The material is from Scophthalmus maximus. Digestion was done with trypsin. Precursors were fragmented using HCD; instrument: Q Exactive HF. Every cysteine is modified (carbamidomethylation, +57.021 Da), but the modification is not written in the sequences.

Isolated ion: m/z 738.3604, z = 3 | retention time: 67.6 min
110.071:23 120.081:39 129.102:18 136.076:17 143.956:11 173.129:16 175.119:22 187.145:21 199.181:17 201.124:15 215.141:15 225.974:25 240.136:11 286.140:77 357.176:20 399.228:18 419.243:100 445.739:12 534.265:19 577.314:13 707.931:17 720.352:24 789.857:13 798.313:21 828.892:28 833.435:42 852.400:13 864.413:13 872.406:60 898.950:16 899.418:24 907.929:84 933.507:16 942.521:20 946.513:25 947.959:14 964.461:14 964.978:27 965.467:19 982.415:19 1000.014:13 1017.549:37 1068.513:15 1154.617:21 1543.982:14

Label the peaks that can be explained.
175.119	y1
419.243	y3
534.265	y4
720.352	y5
833.435	y6
946.513	y7
1017.549	y8
1154.617	y9
828.892	y14++
872.406	y15++
907.929	y16++
964.461	y17++
286.140	b3
399.228	b4
899.418	y16-NH3++
110.071	imm. H
120.081	imm. F

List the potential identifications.
GDLLASGSDDQHAIIWDPFR
Match confidence: 99%
Other contenders: -